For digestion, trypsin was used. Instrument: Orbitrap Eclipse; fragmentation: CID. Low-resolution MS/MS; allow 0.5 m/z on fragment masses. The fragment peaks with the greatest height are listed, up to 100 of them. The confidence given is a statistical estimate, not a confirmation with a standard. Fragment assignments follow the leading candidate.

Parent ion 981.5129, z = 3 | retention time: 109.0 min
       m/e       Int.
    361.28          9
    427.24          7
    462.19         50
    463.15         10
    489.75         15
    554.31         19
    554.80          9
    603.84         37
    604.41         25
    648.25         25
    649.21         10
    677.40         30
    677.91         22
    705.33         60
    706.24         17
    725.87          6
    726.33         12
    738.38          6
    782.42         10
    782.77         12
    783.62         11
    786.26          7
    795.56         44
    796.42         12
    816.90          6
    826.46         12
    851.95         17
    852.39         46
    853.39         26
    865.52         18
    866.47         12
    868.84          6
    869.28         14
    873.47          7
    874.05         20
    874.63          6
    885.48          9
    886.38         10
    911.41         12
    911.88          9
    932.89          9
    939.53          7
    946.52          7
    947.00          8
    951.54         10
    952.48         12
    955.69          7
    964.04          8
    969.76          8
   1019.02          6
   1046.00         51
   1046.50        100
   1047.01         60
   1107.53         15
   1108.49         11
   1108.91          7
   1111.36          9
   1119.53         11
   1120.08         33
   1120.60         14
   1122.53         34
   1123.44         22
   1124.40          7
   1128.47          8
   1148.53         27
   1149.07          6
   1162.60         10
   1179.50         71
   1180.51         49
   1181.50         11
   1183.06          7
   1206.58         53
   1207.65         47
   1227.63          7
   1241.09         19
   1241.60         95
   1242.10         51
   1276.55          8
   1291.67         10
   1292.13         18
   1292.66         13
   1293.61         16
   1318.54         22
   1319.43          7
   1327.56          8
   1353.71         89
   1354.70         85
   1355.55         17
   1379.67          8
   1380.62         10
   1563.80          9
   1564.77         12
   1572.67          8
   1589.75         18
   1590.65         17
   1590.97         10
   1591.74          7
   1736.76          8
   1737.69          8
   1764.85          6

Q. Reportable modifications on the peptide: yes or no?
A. Yes. Mods: a TMTpro tag on the N-terminus.

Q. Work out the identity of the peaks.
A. y3 +ADR (361.28), y4 +T (462.19), y5 +W (648.25), y6 +G (705.33), y7 +F (852.39), y8 +V (951.54), y10 +GN (1122.53), y11 +G (1179.50), y12 +L (1292.66), y13 +S (1379.67), y15 +PL (1589.75), y15++ (795.56), y16 +F (1736.76), y16++ (869.28), b6 (865.52), b8 +LE (1107.53), b9 +V (1206.58), b9++ (603.84), b10 +F (1353.71), b10++ (677.40), b11++ +P (725.87), b12 +L (1563.80), b12++ (782.42), b16++ (939.53), b18++ +NV (1046.50), b19++ +F (1120.08), b21++ +GW (1241.60), b22++ +T (1292.13), y11-NH3 (1162.60), b13-H2O++ (816.90), b14-H2O++ (873.47), y4 13C (463.15), y5 13C (649.21), y6 13C (706.24), y7 13C (853.39), b6 13C (866.47), b8 13C (1108.49), y10 13C (1123.44), y11 13C (1180.51), b9 13C (1207.65), b10 13C (1354.70), y15 13C (1590.65), y16 13C (1737.69)

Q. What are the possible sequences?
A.
  [TMTpro]-TLGSSDLEVFPLSLGGNVFGWTADR, near certain

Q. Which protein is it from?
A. L-fuco-beta-pyranose dehydrogenase (KY5_3860c, A0A291QBD4), residues 6 to 30.

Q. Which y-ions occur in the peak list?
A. y3, y4, y5, y6, y7, y8, y10, y11, y12, y13, y15 and y16.

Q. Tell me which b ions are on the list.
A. b6, b8, b9, b10, b11, b12, b16, b18, b19, b21 and b22.